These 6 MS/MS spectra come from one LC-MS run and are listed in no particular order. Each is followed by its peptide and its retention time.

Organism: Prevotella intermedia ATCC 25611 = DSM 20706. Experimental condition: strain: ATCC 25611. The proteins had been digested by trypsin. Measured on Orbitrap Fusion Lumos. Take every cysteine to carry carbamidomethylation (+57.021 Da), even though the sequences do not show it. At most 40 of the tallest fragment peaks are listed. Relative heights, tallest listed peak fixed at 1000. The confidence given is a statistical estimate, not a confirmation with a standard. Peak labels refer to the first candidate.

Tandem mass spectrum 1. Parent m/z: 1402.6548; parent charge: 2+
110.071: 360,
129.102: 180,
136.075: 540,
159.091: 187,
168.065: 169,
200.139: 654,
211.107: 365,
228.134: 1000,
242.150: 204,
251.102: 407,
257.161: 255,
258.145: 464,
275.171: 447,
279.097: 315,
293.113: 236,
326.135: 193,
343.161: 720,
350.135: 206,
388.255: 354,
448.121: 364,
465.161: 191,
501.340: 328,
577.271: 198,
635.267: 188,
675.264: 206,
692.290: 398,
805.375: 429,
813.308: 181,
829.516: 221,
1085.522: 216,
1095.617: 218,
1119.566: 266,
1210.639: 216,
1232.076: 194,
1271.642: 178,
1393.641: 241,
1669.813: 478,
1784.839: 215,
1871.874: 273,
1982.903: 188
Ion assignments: y2 = 275.171, y3 = 388.255, y4 = 501.340, y7 = 829.516, y9 = 1095.617, y10 = 1210.639, y14 = 1669.813, y15 = 1784.839, y16 = 1871.874, y19++ = 1085.522, b2 = 228.134, b3 = 343.161, b5 = 635.267, b6 = 692.290, b7 = 805.375, y1-H2O = 129.102, y2-H2O = 257.161, y2-NH3 = 258.145, y17-NH3 = 1982.903, b2-NH3 = 211.107, b3-NH3 = 326.135, b6-NH3 = 675.264, a2 = 200.139, parent-H2O++ = 1393.641, internal IQ = 242.150, internal DY-CO = 251.102, internal DY = 279.097, internal YE = 293.113, internal YEG = 350.135, internal DYEG = 465.161, H immonium = 110.071, Y immonium = 136.075, W immonium = 159.091
Putative peptide: NLDYEGIQSN(deam)GWTDDEHTNLLIQK (secure)
RT: 44.2 min

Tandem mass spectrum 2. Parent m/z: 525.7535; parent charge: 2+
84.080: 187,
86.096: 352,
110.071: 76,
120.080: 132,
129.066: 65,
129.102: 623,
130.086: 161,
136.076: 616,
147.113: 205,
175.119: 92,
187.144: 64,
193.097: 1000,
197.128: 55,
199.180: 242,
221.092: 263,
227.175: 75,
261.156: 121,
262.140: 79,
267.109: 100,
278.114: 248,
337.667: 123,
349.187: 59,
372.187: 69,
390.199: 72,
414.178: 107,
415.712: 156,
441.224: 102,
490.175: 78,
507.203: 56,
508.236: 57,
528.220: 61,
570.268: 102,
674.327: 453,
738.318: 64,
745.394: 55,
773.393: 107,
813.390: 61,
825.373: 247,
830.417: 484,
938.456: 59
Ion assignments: y1 = 147.113, y2 = 261.156, y3 = 390.199, y5 = 674.327, y5++ = 337.667, y6 = 773.393, y7 = 830.417, y7++ = 415.712, b2 = 221.092, b3 = 278.114, y1-H2O = 129.102, y1-NH3 = 130.086, y3-H2O = 372.187, y7-NH3 = 813.390, a2 = 193.097, internal HE = 267.109, internal FHE = 414.178, internal GVFH = 441.224, internal FHEN = 528.220, K-NH3 immonium = 84.080, H immonium = 110.071, F immonium = 120.080, Y immonium = 136.076
Putative peptide: GYGVFHENK (secure)
RT: 22.2 min

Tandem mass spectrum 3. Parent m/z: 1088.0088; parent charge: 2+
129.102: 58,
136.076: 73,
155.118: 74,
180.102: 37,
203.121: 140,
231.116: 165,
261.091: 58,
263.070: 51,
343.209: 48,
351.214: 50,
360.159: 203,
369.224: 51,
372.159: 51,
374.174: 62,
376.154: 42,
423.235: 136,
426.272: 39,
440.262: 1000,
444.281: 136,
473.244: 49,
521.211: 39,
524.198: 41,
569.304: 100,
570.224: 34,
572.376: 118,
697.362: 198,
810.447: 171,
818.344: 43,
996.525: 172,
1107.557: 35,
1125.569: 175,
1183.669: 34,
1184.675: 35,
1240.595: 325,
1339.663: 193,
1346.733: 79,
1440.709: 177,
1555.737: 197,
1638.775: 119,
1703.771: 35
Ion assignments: y3 = 343.209, y4 = 440.262, y5 = 569.304, y6 = 697.362, y7 = 810.447, y8 = 996.525, y9 = 1125.569, y10 = 1240.595, y11 = 1339.663, y12 = 1440.709, y13 = 1555.737, b2 = 231.116, b3 = 360.159, b4 = 473.244, y4-NH3 = 423.235, y9-H2O = 1107.557, y14-CH4SO = 1638.775, b7-H2O = 818.344, a2 = 203.121, internal ME = 261.091, internal M(ox)D = 263.070, internal PPR = 351.214, internal MEL = 374.174, internal LM(ox)D = 376.154, internal MELM(ox) = 521.211
Putative peptide: VMELM(ox)DTVDEWIQEPPRA (secure)
RT: 49.6 min

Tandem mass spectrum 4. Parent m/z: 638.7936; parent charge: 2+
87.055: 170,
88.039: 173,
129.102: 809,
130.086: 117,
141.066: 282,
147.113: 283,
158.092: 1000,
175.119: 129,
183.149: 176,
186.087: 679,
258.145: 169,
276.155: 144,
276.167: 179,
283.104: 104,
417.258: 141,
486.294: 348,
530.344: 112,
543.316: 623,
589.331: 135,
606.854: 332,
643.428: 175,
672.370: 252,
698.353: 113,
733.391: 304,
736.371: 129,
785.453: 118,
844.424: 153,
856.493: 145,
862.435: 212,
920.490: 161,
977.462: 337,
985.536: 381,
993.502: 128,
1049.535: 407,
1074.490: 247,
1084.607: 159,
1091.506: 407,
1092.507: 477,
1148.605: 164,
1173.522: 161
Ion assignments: y1 = 147.113, y2 = 276.155, y4 = 486.294, y5 = 543.316, y6 = 733.391, y7 = 862.435, y8 = 977.462, y9 = 1091.506, b2 = 186.087, y1-H2O = 129.102, y1-NH3 = 130.086, y2-H2O = 258.145, y7-H2O = 844.424, b3-NH3 = 283.104, a1 = 87.055, a2 = 158.092, D immonium = 88.039, y9 iso1 = 1092.507
Putative peptide: NANDEW(kyn)GPLEK (probable)
RT: 29.1 min

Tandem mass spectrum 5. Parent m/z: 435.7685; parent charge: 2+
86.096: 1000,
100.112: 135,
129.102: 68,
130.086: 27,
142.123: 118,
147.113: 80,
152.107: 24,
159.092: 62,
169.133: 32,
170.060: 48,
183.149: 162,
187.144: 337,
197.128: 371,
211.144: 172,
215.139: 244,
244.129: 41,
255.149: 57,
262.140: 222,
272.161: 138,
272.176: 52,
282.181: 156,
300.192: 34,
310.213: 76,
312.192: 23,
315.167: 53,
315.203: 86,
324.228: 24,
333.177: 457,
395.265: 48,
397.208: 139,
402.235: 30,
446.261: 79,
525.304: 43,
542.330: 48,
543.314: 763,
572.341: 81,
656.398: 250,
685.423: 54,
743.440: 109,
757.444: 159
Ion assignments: y1 = 147.113, y2 = 262.140, y3 = 333.177, y4 = 446.261, y5 = 543.314, y5++ = 272.161, y6 = 656.398, y7 = 757.444, b2 = 215.139, y1-H2O = 129.102, y1-NH3 = 130.086, y2-H2O = 244.129, y3-H2O = 315.167, b2-H2O = 197.128, b3-H2O = 310.213, a2 = 187.144, internal LP-CO = 183.149, internal LP = 211.144, internal PIA = 282.181, internal TLP = 312.192, internal LPI = 324.228, internal LPIA = 395.265, internal PIAN(deam) = 397.208, L/I immonium = 86.096
Putative peptide: ITLPIAN(deam)K (secure)
RT: 34.3 min

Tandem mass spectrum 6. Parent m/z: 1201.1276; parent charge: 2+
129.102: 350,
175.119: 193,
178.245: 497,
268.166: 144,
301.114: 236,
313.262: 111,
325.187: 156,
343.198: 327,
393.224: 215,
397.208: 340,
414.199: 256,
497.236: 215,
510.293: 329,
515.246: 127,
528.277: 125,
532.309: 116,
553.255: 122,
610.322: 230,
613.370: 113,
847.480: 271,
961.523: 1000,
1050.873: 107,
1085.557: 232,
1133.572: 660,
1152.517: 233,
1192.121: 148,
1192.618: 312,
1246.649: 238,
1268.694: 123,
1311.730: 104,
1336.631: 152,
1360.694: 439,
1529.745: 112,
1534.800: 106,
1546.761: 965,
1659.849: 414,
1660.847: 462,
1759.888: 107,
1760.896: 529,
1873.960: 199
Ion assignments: y1 = 175.119, y3 = 393.224, y8 = 847.480, y9 = 961.523, y11 = 1133.572, y12 = 1246.649, y13 = 1360.694, y15 = 1546.761, y16 = 1659.849, y17 = 1760.896, b3 = 343.198, b5 = 528.277, b12 = 1268.694, y15-NH3 = 1529.745, b3-H2O = 325.187, parent-H2O++ = 1192.121, parent-NH3++ = 1192.618, internal N(deam)GQ = 301.114, internal N(deam)GQL = 414.199, y16 iso1 = 1660.847
Putative peptide: KVN(deam)GQLTLGENIGDNGGLNIAFR (probable)
RT: 45.7 min